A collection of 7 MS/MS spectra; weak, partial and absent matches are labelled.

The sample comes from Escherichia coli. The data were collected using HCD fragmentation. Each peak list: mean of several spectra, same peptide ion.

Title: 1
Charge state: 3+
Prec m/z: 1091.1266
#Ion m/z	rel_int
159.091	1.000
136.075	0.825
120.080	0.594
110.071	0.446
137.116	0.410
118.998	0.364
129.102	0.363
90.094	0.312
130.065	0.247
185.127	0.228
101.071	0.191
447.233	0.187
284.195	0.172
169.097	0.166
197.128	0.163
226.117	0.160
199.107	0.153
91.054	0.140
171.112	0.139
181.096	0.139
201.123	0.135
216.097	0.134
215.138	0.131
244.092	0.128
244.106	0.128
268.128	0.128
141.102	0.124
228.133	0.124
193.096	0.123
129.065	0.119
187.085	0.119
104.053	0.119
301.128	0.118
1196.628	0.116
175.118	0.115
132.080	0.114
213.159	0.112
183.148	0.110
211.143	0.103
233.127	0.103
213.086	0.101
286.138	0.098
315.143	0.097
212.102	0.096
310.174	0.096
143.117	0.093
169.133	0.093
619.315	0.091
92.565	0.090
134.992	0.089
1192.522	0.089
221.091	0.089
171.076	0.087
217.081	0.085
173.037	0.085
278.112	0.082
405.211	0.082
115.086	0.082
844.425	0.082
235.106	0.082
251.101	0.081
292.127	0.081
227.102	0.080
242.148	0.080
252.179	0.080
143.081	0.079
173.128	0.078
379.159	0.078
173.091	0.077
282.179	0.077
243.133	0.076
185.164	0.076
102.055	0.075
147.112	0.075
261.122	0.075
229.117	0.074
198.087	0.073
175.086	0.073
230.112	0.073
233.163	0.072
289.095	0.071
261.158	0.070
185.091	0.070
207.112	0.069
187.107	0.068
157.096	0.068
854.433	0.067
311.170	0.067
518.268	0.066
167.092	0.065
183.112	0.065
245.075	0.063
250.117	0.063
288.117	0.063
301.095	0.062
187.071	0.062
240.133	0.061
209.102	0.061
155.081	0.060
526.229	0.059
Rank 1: AGWCADYN(+0.98)EPTSFLN(+0.98)TM(+15.99)LSNSSMNTAHYK
Match confidence: 0.15
Competing matches: AGWCADYN(+0.98)EPTSFLN(+0.98)TMLSNSSM(+15.99)NTAHYK (prob. 0.15); AGWCADYN(+0.98)EPTSFLNTMLSNSSM(+15.99)N(+0.98)TAHYK (prob. 0.15); AGWCADYN(+0.98)EPTSFLNTMLSN(+0.98)SSM(+15.99)NTAHYK (prob. 0.10); something else (prob. 0.45)
Same sequence; the site is what is uncertain.
Ion assignments (top candidate):
a2	101.07
immonium E	102.06
immonium M	104.05
immonium H	110.07
immonium F	120.08
b2	129.07
y1-H2O	129.10
immonium Y	136.08
y1	147.11
immonium W	159.09
int PTS-H2O	268.13
int PTS	286.14
y2	310.17
b3	315.14
y3	447.23
y4	518.27
y5	619.32

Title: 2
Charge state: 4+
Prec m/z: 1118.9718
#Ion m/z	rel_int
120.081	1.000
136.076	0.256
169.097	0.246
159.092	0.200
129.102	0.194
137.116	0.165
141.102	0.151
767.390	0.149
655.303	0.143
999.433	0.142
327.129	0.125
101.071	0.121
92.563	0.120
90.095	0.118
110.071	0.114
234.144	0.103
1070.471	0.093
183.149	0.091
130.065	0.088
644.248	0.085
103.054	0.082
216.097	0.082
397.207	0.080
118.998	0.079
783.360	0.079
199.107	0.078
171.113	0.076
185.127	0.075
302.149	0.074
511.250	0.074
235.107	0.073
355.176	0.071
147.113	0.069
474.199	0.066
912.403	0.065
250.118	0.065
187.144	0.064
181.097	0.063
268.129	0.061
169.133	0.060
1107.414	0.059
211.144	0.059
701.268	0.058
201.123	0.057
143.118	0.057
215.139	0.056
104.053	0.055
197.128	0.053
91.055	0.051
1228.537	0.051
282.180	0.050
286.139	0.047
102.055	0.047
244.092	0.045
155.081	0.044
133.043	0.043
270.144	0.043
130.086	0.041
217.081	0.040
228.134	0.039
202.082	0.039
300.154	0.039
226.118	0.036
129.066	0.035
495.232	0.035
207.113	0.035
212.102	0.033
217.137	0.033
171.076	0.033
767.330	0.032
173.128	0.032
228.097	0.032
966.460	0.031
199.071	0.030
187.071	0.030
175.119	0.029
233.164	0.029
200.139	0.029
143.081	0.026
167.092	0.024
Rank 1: AKDGEHQTVMMGWTGDN(+0.98)GDPDN(+0.98)FFATLFSC(+57.02)AASEQGSNYSK
Match confidence: 0.90
Explained intensity: 46%
Taxon: Escherichia coli
Ion assignments:
immonium Q	101.07
immonium E	102.06
immonium M	104.05
immonium H	110.07
immonium F	120.08
y1-H2O	129.10
y1-NH3	130.09
immonium C(cam)	133.04
immonium Y	136.08
y1	147.11
immonium W	159.09
y3++	199.11
b2	200.14
y2	234.14
y3	397.21
y4	511.25
y6	655.30
y7	783.36
y8	912.40
b9	966.46
y9	999.43
y10	1070.47
b11	1228.54

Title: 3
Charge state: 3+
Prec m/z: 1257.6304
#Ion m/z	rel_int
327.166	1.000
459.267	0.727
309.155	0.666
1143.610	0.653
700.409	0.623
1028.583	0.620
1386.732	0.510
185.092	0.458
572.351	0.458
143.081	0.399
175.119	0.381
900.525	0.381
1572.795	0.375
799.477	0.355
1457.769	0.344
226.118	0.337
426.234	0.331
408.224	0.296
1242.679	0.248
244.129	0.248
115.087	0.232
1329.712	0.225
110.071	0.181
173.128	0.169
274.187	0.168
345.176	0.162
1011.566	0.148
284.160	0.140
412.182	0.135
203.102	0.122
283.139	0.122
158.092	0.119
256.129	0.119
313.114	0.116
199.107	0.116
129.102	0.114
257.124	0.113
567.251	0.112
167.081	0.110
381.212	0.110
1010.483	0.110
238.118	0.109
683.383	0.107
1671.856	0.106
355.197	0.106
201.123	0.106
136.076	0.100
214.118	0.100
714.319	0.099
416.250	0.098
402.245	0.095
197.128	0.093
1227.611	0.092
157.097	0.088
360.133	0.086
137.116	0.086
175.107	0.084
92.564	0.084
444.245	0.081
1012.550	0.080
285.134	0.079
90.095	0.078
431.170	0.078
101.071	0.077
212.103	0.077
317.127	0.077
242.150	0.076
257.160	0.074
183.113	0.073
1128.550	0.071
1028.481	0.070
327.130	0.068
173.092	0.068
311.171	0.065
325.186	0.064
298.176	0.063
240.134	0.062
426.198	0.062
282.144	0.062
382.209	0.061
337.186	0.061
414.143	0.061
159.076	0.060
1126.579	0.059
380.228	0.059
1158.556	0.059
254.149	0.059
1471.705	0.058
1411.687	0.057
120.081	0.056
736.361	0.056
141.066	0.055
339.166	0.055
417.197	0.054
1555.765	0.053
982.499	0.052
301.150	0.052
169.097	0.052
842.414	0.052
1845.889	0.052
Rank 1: AATTVN(+0.98)GGTVHFKGEVVNAACAVDAGSVDQTVQLGQVR
Match confidence: 0.99
Explained intensity: 72%
Taxon: Escherichia coli
Ion assignments:
immonium Q	101.07
immonium H	110.07
a2	115.09
immonium F	120.08
int GT-H2O	141.07
b2	143.08
y1-NH3	158.09
int GT	159.08
int AT	173.09
int TV-CO	173.13
int TT-CO	175.11
y1	175.12
int TV-H2O	183.11
int TT-H2O	185.09
int TV	201.12
int TT	203.10
int VN	214.12
b3-H2O	226.12
int QL	242.15
b3	244.13
int NAA	257.12
y2-NH3	257.16
y2	274.19
int HF	285.13
int AACA	317.13
b4-H2O	327.17
b4	345.18
int NAAC	360.13
y3	402.25
a5	416.25
int TTVN(+0.98)	417.20
b5-H2O	426.23
b5	444.25
y4	459.27
y5	572.35
y6-NH3	683.38
y6	700.41
b15++	736.36
y7	799.48
y8	900.53
a11	982.50
b11	1010.48
y9-NH3	1011.57
y9	1028.58
y10-NH3	1126.58
y10	1143.61
y11	1242.68
y12	1329.71
y13	1386.73
y14	1457.77
b15	1471.71
y15-NH3	1555.77
y15	1572.80
y16	1671.86

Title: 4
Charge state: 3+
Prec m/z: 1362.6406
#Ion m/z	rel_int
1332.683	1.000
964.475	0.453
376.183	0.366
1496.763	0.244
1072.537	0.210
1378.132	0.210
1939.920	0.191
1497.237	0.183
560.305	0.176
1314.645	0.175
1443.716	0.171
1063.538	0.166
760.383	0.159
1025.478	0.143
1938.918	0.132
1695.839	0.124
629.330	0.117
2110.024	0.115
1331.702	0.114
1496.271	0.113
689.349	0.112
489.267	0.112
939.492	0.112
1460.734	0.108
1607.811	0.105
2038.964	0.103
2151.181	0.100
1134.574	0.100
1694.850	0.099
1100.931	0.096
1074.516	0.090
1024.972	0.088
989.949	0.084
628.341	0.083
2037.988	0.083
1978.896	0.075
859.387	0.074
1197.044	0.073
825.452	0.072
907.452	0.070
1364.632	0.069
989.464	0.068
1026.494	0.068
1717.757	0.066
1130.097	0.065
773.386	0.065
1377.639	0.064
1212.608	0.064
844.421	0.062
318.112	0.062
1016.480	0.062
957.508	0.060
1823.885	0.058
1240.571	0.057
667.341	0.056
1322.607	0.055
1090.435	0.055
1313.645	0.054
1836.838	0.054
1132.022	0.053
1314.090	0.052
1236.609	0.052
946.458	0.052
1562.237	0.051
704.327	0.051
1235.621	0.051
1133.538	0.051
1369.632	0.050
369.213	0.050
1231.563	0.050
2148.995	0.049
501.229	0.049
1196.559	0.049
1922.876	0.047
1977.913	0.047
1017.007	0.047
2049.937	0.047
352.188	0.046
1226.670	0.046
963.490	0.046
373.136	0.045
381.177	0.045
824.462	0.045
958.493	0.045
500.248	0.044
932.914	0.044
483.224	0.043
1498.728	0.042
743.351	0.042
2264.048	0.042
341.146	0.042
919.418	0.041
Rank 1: AADN(+0.98)KKPVNSWTC(+57.02)EDFLAVDESFQPTAVGFAEALNN(+0.98)K
Match confidence: 0.60
Competing matches: AADNKKPVN(+0.98)SWTC(+57.02)EDFLAVDESFQPTAVGFAEALNN(+0.98)K (prob. 0.20); AADN(+0.98)KKPVNSWTC(+57.02)EDFLAVDESFQPTAVGFAEALN(+0.98)NK (prob. 0.15)
Same sequence; the site is what is uncertain.
Taxon: Escherichia coli
Ion assignments (top candidate):
int PTAV	369.21
b4	373.14
y3	376.18
b5-H2O	483.22
y4	489.27
b5	501.23
y5	560.31
b6	629.33
y6	689.35
y7-NH3	743.35
y7	760.38
b8	825.45
b15++	859.39
y8	907.45
b16++	932.91
b9	939.49
y9-H2O	946.46
y9	964.48
b17++	989.46
b17++ M+1	989.95
b18-NH3++	1016.48
b18++	1024.97
b18++ M+1	1025.48
y10	1063.54
b19++	1074.52
b20++	1132.02
y11	1134.57
b21++	1196.56
b21++ M+1	1197.04
b11	1212.61
b22-NH3++	1231.56
y12	1235.62
y12 M+1	1236.61
b12	1313.65
y13	1332.68
b24++	1377.64
y25-H2O++	1378.13
y14-NH3	1443.72
y14	1460.73
y15	1607.81
y16	1694.85
y16 M+1	1695.84
b15	1717.76
y17	1823.89
y18	1938.92
y18 M+1	1939.92
b17	1977.91
b17 M+1	1978.90
y19	2037.99
y19 M+1	2038.96

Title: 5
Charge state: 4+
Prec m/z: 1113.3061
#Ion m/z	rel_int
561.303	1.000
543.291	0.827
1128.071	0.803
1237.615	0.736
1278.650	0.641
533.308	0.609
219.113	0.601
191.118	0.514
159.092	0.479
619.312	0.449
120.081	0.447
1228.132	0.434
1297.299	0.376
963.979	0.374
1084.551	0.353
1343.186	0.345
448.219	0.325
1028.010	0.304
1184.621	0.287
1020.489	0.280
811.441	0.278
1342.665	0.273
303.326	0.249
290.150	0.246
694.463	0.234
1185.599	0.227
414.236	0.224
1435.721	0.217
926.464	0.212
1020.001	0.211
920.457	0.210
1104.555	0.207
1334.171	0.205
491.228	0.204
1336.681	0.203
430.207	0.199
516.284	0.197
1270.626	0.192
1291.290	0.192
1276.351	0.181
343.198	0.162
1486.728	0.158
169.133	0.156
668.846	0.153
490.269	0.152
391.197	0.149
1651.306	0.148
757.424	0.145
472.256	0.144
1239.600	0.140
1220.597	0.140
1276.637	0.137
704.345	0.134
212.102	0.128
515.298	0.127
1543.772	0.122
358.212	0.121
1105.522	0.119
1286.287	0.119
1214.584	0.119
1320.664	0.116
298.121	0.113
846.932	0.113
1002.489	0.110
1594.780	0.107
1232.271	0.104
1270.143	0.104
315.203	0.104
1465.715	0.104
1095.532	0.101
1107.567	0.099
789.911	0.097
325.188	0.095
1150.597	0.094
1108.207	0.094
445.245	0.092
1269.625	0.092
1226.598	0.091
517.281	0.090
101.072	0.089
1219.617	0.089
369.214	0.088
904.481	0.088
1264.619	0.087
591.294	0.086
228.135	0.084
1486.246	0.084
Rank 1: AFATGLPVFM(+15.99)VNTNTWQTSLSLQSFNLEVPVDDHERIEK
Match confidence: 0.99
Explained intensity: 73%
Taxon: Escherichia coli
Ion assignments:
immonium Q	101.07
immonium F	120.08
immonium W	159.09
a2	191.12
b2	219.11
int NL	228.14
b3	290.15
int ATGL	343.20
int TGLP	369.21
b4	391.20
b5-H2O	430.21
b5	448.22
int PVFM(+15.99)	491.23
a6	533.31
b6-H2O	543.29
b6	561.30
y10++	619.31
y11++	668.85
int PVFM(+15.99)VN	704.35
b8	757.42
y13++	789.91
y6	811.44
y14++	846.93
b9	904.48
y15++	920.46
y7	926.46
y16++	963.98
y17++	1028.01
y18++	1084.55
y38++++	1095.53
y19++	1128.07
b11	1150.60
y20++	1184.62
y10-H2O	1219.62
y10-NH3	1220.60
y21++	1228.13
y10	1237.62
y22-NH3++	1270.14
y22-NH3++ M+1	1270.63
y22++	1278.65
y33+++	1297.30
y23-NH3++	1334.17
y11	1336.68
y23++	1342.67
y23++ M+1	1343.19
y24++	1435.72
y12	1465.72
y25++	1486.25
y25++ M+1	1486.73

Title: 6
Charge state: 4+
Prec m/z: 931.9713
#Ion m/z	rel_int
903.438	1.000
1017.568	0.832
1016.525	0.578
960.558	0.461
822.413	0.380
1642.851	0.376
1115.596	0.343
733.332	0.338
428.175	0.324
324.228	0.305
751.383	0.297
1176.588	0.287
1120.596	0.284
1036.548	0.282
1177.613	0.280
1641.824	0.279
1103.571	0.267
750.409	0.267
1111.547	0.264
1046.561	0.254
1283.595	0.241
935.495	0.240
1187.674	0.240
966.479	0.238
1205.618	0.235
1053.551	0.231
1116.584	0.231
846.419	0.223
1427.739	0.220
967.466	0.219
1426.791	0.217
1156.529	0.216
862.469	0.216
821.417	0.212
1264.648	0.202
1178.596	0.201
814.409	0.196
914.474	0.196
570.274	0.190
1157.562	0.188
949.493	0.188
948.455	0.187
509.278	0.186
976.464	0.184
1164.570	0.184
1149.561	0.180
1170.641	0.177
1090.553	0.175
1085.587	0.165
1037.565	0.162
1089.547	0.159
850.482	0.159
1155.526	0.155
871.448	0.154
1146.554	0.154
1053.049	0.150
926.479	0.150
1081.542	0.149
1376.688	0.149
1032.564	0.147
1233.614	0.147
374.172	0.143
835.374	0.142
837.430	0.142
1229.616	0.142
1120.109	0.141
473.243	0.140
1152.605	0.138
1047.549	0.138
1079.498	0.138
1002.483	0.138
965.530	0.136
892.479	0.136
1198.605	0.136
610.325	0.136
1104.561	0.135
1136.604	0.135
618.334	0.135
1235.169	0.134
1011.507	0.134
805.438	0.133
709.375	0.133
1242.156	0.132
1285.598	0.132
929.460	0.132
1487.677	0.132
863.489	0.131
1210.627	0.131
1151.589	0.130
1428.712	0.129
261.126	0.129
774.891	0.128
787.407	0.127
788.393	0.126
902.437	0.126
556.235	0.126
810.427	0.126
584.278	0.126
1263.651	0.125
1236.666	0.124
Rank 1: ALM(+15.99)MSTNNILSPAN(+0.98)GEPIIVPSQDVVLGLYYMTR
Match confidence: 0.30
Competing matches: ALMM(+15.99)STN(+0.98)NILSPANGEPIIVPSQDVVLGLYYMTR (prob. 0.15); ALM(+15.99)MSTN(+0.98)NILSPANGEPIIVPSQDVVLGLYYMTR (prob. 0.05); ALM(+15.99)MSTNN(+0.98)ILSPANGEPIIVPSQDVVLGLYYMTR (prob. 0.05); something else (prob. 0.45)
Same sequence; the site is what is uncertain.
Ion assignments (top candidate):
y4	570.27
y5	733.33
y14++	821.42
y6	846.42
y7	903.44
y8	1016.53
y18++	1032.56
y9	1115.60
y20-H2O++	1116.58
y14	1641.82
y14 M+1	1642.85

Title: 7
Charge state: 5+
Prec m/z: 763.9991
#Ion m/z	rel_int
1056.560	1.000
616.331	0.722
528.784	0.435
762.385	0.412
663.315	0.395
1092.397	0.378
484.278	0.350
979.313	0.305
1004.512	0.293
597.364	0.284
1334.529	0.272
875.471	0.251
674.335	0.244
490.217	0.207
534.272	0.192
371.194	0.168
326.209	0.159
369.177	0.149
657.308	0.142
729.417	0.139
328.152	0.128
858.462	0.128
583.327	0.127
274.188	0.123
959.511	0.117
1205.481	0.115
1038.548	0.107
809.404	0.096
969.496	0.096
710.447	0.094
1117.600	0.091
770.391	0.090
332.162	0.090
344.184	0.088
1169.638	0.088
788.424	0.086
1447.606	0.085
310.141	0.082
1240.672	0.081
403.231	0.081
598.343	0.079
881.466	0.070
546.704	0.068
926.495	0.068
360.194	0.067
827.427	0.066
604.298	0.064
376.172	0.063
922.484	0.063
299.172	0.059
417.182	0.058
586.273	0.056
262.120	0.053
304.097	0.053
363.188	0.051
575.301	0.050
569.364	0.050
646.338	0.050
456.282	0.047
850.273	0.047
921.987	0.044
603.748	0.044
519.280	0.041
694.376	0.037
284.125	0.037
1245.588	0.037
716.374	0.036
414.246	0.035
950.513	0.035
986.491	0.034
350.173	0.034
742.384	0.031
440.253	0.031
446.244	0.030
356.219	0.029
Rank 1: AIIDAILN(+0.98)GSLDNAETFTLPMFNLAIPTELPGVDTK
Match confidence: 0.70
Competing matches: AIIDAILNGSLDN(+0.98)AETFTLPMFNLAIPTELPGVDTK (prob. 0.10); AIIDAILNGSLDNAETFTLPMFN(+0.98)LAIPTELPGVDTK (prob. 0.10)
Same sequence; the site is what is uncertain.
Taxon: Escherichia coli
Ion assignments (top candidate):
int NLA	299.17
int PTE-H2O	310.14
int PTE	328.15
int TFT-H2O	332.16
int TEL	344.18
int TFT	350.17
y3	363.19
int PGVD	369.18
int PMF	376.17
int FNLA	446.24
a5	456.28
b5	484.28
int PMFN	490.22
y5	519.28
y10++	528.78
a6	569.36
b6	597.36
y6	616.33
int PMFNLA	674.34
b7	710.45
y7	729.42
y8	858.46
y17++	921.99
y17++ M+1	922.48
y9	959.51
y10-H2O	1038.55
y10	1056.56
y11	1169.64
y12	1240.67